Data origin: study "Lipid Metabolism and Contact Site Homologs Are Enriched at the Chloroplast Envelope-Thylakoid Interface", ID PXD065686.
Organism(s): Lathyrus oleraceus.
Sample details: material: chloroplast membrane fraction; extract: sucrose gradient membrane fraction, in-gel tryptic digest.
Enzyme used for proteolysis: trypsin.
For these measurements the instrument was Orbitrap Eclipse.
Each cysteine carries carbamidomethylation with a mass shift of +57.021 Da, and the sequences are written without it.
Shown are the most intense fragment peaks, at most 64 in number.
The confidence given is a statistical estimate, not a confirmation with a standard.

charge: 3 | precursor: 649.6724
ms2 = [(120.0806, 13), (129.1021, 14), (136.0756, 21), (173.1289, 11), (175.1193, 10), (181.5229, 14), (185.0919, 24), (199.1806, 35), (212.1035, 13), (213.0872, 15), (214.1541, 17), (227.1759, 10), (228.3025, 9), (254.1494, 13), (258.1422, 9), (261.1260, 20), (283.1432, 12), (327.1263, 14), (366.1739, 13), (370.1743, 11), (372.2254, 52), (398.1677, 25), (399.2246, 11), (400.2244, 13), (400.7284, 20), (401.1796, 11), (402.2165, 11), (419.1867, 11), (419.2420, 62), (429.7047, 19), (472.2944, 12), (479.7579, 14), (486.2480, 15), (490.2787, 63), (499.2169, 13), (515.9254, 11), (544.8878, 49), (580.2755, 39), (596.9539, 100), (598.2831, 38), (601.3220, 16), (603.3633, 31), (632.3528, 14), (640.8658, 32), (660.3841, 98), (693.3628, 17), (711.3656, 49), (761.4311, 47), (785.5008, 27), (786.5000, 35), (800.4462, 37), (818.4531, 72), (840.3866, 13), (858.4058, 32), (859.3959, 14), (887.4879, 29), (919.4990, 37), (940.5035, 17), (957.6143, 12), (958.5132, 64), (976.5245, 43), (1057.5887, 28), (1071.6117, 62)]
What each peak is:
120.08 imm. F
175.12 y1
185.09 a2
212.10 internal PN
213.09 b2
261.13 internal IM(ox)
283.14 internal PNA
327.13 b3
370.17 a4
398.17 b4
400.73 y8-H2O++
402.22 y3-NH3
419.24 y3
479.76 y10-H2O++
490.28 y4
499.22 b5
580.28 b6-H2O
598.28 b6
603.36 y5
660.38 y6
693.36 b7-H2O
711.37 b7
761.43 y7
800.45 y8-H2O
818.45 y8
840.39 b8-H2O
858.41 b8
919.50 y9
958.51 y10-H2O
976.52 y10
Peptide: DPNATVIM(ox)LGTGTGIAPFR
Estimated confidence: 0.99
Mods: oxidation on M8
Molecular formula: C85H139N23O27S
Calculated monoisotopic mass: 1945.9931 Da
Cleavages seen: 16 of 18
Observed mass: 1945.995 Da